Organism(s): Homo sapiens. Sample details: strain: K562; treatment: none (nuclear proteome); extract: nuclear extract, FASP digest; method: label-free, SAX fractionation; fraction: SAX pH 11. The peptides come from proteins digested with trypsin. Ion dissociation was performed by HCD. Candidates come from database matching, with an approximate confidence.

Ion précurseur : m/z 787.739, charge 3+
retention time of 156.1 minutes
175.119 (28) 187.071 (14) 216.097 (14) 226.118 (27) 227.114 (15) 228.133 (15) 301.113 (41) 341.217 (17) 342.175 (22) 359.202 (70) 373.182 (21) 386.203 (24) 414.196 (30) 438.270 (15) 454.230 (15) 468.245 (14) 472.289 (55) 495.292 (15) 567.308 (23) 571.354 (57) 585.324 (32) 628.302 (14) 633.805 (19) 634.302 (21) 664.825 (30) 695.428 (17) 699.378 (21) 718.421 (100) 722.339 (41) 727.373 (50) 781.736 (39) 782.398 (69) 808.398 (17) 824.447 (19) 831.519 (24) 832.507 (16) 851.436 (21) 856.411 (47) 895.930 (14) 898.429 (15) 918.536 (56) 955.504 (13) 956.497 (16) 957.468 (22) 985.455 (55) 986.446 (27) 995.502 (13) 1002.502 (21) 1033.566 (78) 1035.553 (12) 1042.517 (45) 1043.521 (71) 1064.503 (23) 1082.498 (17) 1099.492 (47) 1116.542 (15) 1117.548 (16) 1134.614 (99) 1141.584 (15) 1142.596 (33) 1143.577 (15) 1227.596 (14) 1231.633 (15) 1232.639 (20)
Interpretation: SREPTGVEENKTDSLFVLPSR
Certainty: almost certain
Modifications: none | Elemental formula: C101H165N29O36 | Monoisotopic mass: 2360.1972 Da | Share of listed intensity explained: 53% | Bond coverage: 14 of 20 | Species: Homo sapiens | Stretches of unproven order: S1-E3, P4-G6, S14-L15, P19-S20
Assigned peaks: 175.119 y1, 359.202 y3, 472.289 y4, 571.354 y5, 718.421 y6, 918.536 y8, 1033.566 y9, 1134.614 y10, 373.182 b3, 628.302 b6, 727.373 b7, 856.411 b8, 985.455 b9, 1099.492 b10, 1227.596 b11, 664.825 b12^2+, 722.339 b13^2+, 895.930 b16^2+, 342.175 y3-17, 228.133 y4-17^2+, 227.114 b2-17, 699.378 a7, 957.468 a9, 781.736 p-18^3+